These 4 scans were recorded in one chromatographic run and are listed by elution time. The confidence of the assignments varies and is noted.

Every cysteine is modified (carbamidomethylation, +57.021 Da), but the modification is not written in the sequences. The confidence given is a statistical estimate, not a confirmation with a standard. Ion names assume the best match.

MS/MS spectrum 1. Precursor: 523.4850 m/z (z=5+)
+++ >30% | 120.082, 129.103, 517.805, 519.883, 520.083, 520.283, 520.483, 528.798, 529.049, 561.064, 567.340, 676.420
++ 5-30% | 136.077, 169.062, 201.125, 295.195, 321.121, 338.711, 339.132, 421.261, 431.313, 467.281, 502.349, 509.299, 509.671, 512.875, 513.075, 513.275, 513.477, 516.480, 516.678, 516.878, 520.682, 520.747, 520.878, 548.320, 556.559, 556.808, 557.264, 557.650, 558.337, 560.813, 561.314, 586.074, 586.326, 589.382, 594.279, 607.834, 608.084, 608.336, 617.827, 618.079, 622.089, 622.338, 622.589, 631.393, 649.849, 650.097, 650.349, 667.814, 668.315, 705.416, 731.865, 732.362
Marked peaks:
* 431.313 = y3
* 502.349 = y4
* 589.382 = y5
* 295.195 = y5++
* 676.420 = y6
* 338.711 = y6++
* 467.281 = y9++
* 517.805 = y10++
* 567.340 = y11++
* 631.393 = y12++
* 421.261 = y12+++
* 557.650 = y15+++
* 129.103 = y1-H2O
* 558.337 = y11-H2O++
* 169.062 = b2-NH3
* 520.747 = b10-H2O++
* 594.279 = b11-H2O++
* 667.814 = b12-H2O++
* 731.865 = b13-H2O++
* 519.883 = prec-H2O^5
* 520.083 = prec-NH3^5
* 201.125 = internal VT
* 120.082 = Imm-F
* 520.283 = prec-NH3^5 isotope
* 520.483 = prec-NH3^5 2nd isotope
* 520.682 = prec-NH3^5 3rd isotope
* 668.315 = b12-H2O++ isotope
* 732.362 = b13-H2O++ isotope
Assignment: QGSTQGRLDDFFKVTGSLSSAKRK (90%)
PTMs: none
Molecular formula: C112H185N35O37
Monoisotopic mass: 2612.3671 Da
Cleavages seen: 9 of 23
Stretches of unproven order: Q1-D9, D10-F12, G16-L18, K22-K24

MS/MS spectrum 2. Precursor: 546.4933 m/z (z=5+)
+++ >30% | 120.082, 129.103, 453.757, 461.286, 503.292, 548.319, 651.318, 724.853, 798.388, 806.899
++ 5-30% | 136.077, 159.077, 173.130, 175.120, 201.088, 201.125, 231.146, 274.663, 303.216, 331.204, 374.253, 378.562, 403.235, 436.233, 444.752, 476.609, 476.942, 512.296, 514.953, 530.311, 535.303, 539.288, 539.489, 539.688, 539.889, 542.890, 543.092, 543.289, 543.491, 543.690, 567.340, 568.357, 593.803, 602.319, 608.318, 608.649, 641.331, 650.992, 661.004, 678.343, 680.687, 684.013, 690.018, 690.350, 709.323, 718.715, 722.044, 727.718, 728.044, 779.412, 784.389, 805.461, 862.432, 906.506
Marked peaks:
* 175.120 = y1
* 303.216 = y2
* 374.253 = y3
* 461.286 = y4
* 231.146 = y4++
* 548.319 = y5
* 274.663 = y5++
* 331.204 = y6++
* 805.461 = y8
* 403.235 = y8++
* 906.506 = y9
* 453.757 = y9++
* 503.292 = y10++
* 567.340 = y11++
* 378.562 = y11+++
* 476.609 = y13+++
* 514.953 = y14+++
* 593.803 = b11++
* 651.318 = b12++
* 724.853 = b13++
* 798.388 = b14++
* 862.432 = b15++
* 608.318 = b16+++
* 661.004 = b18+++
* 690.018 = b19+++
* 727.718 = b20+++
* 530.311 = y5-H2O
* 444.752 = y9-H2O++
* 542.890 = prec-H2O^5
* 543.092 = prec-NH3^5
* 159.077 = internal TG
* 173.130 = internal VT-CO
* 201.125 = internal VT
* 120.082 = Imm-F
* 476.942 = y13+++ isotope
* 543.289 = prec-NH3^5 isotope
* 543.491 = prec-NH3^5 2nd isotope
* 543.690 = prec-NH3^5 3rd isotope
* 608.649 = b16+++ isotope
* 690.350 = b19+++ isotope
Assignment: SRQGSTQGRLDDFFKVTGSLSSAKR (99%)
PTMs: none
Molecular formula: C115H190N38O39
Monoisotopic mass: 2727.4052 Da
Cleavages seen: 14 of 24
Stretches of unproven order: S1-D11

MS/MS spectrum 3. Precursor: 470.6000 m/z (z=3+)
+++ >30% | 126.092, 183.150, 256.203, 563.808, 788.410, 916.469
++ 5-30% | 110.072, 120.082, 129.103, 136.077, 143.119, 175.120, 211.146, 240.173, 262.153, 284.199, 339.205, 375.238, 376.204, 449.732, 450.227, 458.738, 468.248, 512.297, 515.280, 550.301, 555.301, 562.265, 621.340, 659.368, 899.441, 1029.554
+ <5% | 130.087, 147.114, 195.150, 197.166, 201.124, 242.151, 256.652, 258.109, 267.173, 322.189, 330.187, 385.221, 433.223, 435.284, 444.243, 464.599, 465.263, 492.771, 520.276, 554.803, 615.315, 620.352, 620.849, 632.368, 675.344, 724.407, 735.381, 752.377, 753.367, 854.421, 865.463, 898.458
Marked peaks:
* 175.120 = y1
* 262.153 = y2
* 375.238 = y3
* 512.297 = y4
* 256.652 = y4++
* 659.368 = y5
* 330.187 = y5++
* 788.410 = y6
* 916.469 = y7
* 458.738 = y7++
* 1029.554 = y8
* 515.280 = y8++
* 563.808 = y9++
* 620.352 = y10++
* 284.199 = b2
* 898.458 = y7-H2O
* 899.441 = y7-NH3
* 449.732 = y7-H2O++
* 450.227 = y7-NH3++
* 554.803 = y9-H2O++
* 267.173 = b2-NH3
* 143.119 = a1
* 256.203 = a2
* 464.599 = prec-H2O+++
* 183.150 = internal LP-CO
* 201.124 = internal LS
* 211.146 = internal LP
* 242.151 = internal IQ
* 258.109 = internal QE
* 339.205 = internal PIQ
* 468.248 = internal PIQE
* 615.315 = internal PIQEF
* 752.377 = internal PIQEFH
* 110.072 = Imm-H
* 120.082 = Imm-F
* 620.849 = y10++ isotope
Assignment: [+42.0106]-KLPIQEFHLSR (70%); or K[+42.0106]LPIQEFHLSR (20%)
Localization is not certain.

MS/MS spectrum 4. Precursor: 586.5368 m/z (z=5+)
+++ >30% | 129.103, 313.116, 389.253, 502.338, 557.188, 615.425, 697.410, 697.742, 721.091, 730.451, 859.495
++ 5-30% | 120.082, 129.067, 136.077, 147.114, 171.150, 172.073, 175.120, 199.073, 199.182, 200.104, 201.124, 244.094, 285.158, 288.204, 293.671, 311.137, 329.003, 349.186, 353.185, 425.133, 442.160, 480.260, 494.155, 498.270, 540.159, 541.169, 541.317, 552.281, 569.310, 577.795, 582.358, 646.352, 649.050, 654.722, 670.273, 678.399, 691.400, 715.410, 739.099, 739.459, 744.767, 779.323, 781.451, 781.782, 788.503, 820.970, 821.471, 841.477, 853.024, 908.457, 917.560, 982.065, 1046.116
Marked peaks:
* 147.114 = y1
* 788.503 = y13++
* 853.024 = y14++
* 654.722 = y16+++
* 678.399 = y17+++
* 697.410 = y18+++
* 721.091 = y19+++
* 744.767 = y20+++
* 498.270 = b4
* 569.310 = b5
* 129.103 = y1-H2O
* 730.451 = y12-NH3++
* 353.185 = b3-NH3
* 480.260 = b4-H2O
* 552.281 = b5-NH3
* 541.317 = a5
* 200.104 = internal AAG
* 120.082 = Imm-F
* 697.742 = y18+++ isotope
Assignment: QLQQAQAAGAEQEVEKFTKRLVKVTK (90%)
PTMs: none
Molecular formula: C128H218N38O40
Monoisotopic mass: 2927.6193 Da
Cleavages seen: 10 of 25
Stretches of unproven order: Q1-Q4, E11-Q12, V14-T25

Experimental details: Species: Homo sapiens. The protease used was trypsin. The fragments were produced by HCD.